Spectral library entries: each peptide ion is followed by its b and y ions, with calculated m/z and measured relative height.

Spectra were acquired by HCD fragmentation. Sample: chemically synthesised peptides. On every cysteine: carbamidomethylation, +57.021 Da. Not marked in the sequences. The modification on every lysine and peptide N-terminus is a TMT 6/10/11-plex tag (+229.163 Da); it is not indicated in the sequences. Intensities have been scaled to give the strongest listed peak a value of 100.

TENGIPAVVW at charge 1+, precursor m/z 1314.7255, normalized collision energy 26
460.260 <3> (b2)
571.324 <8> (y5)
574.303 <4> (b3)
631.325 <9> (b4)
744.409 <100> (b5)
841.462 <3> (b6)
912.499 <15> (b7)
1011.567 <41> (b8)
1110.636 <49> (b9)

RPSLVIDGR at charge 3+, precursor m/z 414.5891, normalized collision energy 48
175.119 <21> (y1)
193.639 <4> (b1^2+)
232.140 <100> (y2)
242.166 <11> (b2^2+)
280.164 <7> (y5^2+)
285.682 <12> (b3^2+)
342.224 <6> (b4^2+)
347.167 <11> (y3)
386.271 <6> (b1)
391.758 <6> (b5^2+)
460.251 <7> (y4)
505.813 <1> (b7^2+)
559.320 <5> (y5)
570.356 <3> (b3)
672.404 <1> (y6)
683.440 <4> (b4)
759.436 <2> (y7)
782.509 <1> (b5)
856.489 <2> (y8)

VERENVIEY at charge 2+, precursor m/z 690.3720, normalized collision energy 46
182.081 <42> (y1)
329.239 <81> (b1)
372.216 <35> (b4^2+)
429.238 <83> (b5^2+)
458.281 <100> (b2)
478.772 <15> (b6^2+)
743.425 <12> (b4)
857.468 <60> (b5)
922.463 <13> (y7)
956.536 <10> (b6)

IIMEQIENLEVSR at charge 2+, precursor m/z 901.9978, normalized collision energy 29
175.119 <21> (y1)
262.151 <9> (y2)
343.254 <92> (b1)
361.219 <24> (y3)
456.338 <59> (b2)
490.262 <7> (y4)
587.379 <29> (b3)
603.346 <6> (y5)
716.421 <32> (b4)
717.389 <31> (y6)
844.480 <41> (b5)
846.432 <19> (y7)
957.564 <28> (b6)
959.516 <18> (y8)
1086.607 <28> (b7)
1087.574 <37> (y9)
1200.650 <17> (b8)
1216.617 <37> (y10)
1313.734 <11> (b9)
1347.657 <70> (y11)
1442.776 <21> (b10)
1460.741 <100> (y12)
1541.845 <6> (b11)
1628.877 <9> (b12)